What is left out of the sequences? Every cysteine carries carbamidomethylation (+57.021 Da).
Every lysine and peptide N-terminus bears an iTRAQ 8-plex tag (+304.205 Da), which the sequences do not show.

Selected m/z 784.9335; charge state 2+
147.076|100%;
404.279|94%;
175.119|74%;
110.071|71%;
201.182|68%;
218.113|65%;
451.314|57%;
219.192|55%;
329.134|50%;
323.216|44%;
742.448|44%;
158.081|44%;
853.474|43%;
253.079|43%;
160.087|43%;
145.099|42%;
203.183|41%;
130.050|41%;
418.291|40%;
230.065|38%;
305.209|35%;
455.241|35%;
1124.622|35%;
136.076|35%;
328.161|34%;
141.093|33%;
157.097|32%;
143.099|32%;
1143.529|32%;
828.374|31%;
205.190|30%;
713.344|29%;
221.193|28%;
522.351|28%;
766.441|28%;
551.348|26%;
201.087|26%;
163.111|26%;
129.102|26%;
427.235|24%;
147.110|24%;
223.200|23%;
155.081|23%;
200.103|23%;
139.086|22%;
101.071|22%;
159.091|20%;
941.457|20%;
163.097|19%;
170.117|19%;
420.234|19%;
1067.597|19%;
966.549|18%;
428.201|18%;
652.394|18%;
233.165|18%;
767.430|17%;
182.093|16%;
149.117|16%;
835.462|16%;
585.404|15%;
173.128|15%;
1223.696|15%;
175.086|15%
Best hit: VFTNSLTGVQAQ (confident)
Chemical formula: C62[13C]7H113N18[15N]O22 | Calculated monoisotopic mass: 1567.8513 Da | Precursor mass error: +0.7 ppm | Intensity explained: 29% | Bond coverage: 11 of 11 | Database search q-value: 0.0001 | Source protein: Spectrin beta chain (C7M84_024728, A0A423U089) | Neutral mass: 1567.852 Da | Residues the ladder does not order: none
Fragment assignments: y1 147.08 | y2 218.11 | b1 404.28 | b2 551.35 | b3 652.39 | b4 766.44 | b5 853.47 | b6 966.55 | b7 1067.60 | b8 1124.62 | b9 1223.70 | y1-NH3 130.05 | y2-H2O 200.10 | y2-NH3 201.09 | y3-H2O 328.16 | b5-H2O 835.46 | imm. Q 101.07

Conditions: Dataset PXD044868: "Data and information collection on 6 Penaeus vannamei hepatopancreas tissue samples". The sample was sourced from Penaeus vannamei. Recorded for this sample: material: hepatopancreas; treatment: white spot syndrome virus infection; time: 12 h post infection. The proteins had been digested by trypsin. Tandem mass spectra were obtained on Q Exactive HF.